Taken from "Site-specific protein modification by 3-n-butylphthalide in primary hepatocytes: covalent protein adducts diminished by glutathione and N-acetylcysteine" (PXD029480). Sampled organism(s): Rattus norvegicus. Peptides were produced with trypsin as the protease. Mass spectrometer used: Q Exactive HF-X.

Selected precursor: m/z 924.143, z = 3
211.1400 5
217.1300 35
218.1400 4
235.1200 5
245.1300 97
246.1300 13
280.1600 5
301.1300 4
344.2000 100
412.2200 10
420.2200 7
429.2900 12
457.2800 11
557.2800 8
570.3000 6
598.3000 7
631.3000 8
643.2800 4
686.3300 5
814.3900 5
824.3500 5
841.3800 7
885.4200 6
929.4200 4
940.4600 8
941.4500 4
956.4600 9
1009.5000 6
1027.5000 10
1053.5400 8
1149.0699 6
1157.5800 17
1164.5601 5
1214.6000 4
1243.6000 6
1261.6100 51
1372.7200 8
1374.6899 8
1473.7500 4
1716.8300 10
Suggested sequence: PFVIPSINWGGEVIPHAAAQEHSWK, 99%
Mods: none
Formula: C130H188N34O34
Intensity explained: 84%
Bond coverage: 15 of 24
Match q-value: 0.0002
Neutral mass: 2769.407 Da
Peptide ends: one end was not made by the enzyme
Labelled peaks: {"b3": 344.2000, "b2": 245.1300, "y11": 1261.6100, "a2": 217.1300, "y21++": 1157.5800, "a4": 429.2900, "b4": 457.2800, "internal PSIN": 412.2200, "y16": 1716.8300, "y9": 1027.5000, "y8": 956.4600, "y11++": 631.3000, "y12": 1374.6899, "y4": 557.2800, "y3": 420.2200, "internal PSINW": 598.3000, "y21-NH3++": 1149.0699, "y9-H2O": 1009.5000, "y11-H2O": 1243.6000, "y7": 885.4200, "internal PH": 235.1200, "y10": 1164.5601, "y6": 814.3900, "y5": 686.3300, "internal NW": 301.1300, "y13": 1473.7500}